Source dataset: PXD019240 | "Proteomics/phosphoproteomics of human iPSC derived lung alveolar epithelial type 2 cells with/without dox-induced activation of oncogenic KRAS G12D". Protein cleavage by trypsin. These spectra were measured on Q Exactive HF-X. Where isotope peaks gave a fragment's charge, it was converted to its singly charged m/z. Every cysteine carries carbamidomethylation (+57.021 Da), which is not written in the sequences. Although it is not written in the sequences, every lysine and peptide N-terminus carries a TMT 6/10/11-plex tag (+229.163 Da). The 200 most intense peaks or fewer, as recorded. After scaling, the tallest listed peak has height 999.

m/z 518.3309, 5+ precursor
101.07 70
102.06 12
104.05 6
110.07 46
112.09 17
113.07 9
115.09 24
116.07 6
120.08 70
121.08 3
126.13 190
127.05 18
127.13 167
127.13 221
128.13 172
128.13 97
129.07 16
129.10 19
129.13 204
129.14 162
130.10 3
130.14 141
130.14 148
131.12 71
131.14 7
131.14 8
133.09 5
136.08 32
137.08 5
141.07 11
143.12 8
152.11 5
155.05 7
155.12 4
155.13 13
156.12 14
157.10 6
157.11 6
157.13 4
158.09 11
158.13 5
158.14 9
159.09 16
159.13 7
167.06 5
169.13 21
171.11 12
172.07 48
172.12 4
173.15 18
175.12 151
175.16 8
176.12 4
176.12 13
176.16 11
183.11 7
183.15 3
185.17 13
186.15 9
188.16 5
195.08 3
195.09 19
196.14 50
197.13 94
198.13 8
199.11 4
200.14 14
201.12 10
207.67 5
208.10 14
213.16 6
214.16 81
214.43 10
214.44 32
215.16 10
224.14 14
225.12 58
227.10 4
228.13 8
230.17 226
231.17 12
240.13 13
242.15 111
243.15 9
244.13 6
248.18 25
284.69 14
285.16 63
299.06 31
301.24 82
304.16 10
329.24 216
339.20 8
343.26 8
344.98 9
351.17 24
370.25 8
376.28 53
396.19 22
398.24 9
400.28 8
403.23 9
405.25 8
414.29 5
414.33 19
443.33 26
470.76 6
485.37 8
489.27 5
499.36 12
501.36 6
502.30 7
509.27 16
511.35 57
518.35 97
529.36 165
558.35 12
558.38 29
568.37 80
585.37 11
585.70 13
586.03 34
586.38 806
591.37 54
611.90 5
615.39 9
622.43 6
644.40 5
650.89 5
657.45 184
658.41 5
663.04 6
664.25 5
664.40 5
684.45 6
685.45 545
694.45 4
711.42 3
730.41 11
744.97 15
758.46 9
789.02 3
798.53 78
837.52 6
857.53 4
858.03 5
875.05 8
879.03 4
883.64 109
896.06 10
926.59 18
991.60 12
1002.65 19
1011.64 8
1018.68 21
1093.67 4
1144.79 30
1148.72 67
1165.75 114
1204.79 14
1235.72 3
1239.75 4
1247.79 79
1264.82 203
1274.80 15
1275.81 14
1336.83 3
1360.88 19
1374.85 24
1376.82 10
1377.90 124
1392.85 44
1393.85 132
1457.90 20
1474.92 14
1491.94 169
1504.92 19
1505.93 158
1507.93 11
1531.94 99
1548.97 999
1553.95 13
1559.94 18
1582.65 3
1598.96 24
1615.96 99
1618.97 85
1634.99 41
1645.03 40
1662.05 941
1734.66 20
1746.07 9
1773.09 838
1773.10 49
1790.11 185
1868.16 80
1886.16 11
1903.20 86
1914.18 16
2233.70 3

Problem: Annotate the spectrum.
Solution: y1 +R (175.12); y2 +E (304.16); y4 +KK (1018.68); y5 +F (1165.75); y6 +V (1264.82); y7 +I (1377.90); y8 +N (1491.94); y9 +G (1548.97); y10 +L (1662.05); y11 +Q (1790.11); y12 +L (1903.20); b1 +V (329.24); b3 +IS (529.36); b4 +G (586.38); b5 +V (685.45); b6 +L (798.53); b7 +Q (926.59); y1-H2O (157.11); y1-NH3 (158.09); y3-NH3 (644.40); y5-NH3 (1148.72); y6-NH3 (1247.79); y7-NH3 (1360.88); y8-NH3 (1474.92); y9-NH3 (1531.94); y10-NH3 (1645.03); y11-NH3 (1773.09); y12-NH3 (1886.16); b3-H2O (511.35); b4-H2O (568.37); a1 (301.24); a2 (414.33); a3 (501.36); a4 (558.38); a5 (657.45); internal GV-CO (129.10); internal LG-CO (143.12); internal GV (157.10); internal LG (171.11); internal GN (172.07); internal IS-H2O (183.11); internal VL-CO (185.17); internal NI-CO (200.14); internal IS (201.12); internal VL (213.16); internal LQ-CO (214.16); internal NI (228.13); internal LQ (242.15); internal SGV (244.13); internal LGN (285.16); internal GVLQ (398.24); imm(Q) (101.07); imm(E) (102.06); imm(R-NH3) (112.09); imm(F) (120.08); whole tag (230.17); reporter (126.13); reporter (127.13); reporter (127.13); reporter (128.13); reporter (128.13); reporter (129.13); reporter (129.14); reporter (130.14); reporter (130.14); reporter (131.14); reporter (131.14); imm(F) 13C (121.08); y1 13C (176.12); internal LQ-CO 13C (215.16); whole tag 13C (231.17); internal LQ 13C (243.15)

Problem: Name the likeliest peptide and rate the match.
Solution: VISGVLQLGNIVFKKER
Estimated probability: 0.99
Could also be: none in contention

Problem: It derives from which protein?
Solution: Myosin-9 (MYH9, P35579), residues 342 to 358.